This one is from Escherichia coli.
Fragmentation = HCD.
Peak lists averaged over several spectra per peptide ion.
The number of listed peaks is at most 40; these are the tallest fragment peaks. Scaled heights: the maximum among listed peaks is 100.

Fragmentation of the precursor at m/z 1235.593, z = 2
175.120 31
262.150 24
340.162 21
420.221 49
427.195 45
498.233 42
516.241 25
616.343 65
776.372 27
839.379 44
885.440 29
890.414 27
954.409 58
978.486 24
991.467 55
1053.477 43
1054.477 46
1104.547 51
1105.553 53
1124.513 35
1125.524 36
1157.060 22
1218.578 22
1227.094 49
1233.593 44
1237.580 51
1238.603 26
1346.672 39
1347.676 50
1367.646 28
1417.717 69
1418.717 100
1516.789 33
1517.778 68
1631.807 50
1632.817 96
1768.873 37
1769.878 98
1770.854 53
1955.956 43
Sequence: SAGAASAWHDVALELTNC[+57.0215]PVGTSR [0.99]
PTMs: carbamidomethylation on C18
Chemical formula: C104H164N32O36S
Monoisotopic mass: 2469.1707 Da
Intensity explained: 74%
Backbone bonds with an ion: 15 of 23
Order not fixed by the main ion series: S1-A7, P19-V20, G21-T22
Peaks accounted for: 175.120 = y1, 262.150 = y2, 340.162 = b5-H2O, 420.221 = y4, 427.195 = b6-H2O, 498.233 = b7-H2O, 516.241 = b7, 616.343 = y6, 776.372 = y7, 839.379 = b9, 890.414 = y8, 954.409 = b10, 991.467 = y9, 1053.477 = b11, 1054.477 = b11 M+1, 1104.547 = y10, 1105.553 = y10 M+1, 1124.513 = b12, 1125.524 = b12 M+1, 1227.094 = precursor-NH3^2, 1233.593 = y11, 1346.672 = y12, 1347.676 = y12 M+1, 1417.717 = y13, 1418.717 = y13 M+1, 1516.789 = y14, 1631.807 = y15, 1632.817 = y15 M+1, 1768.873 = y16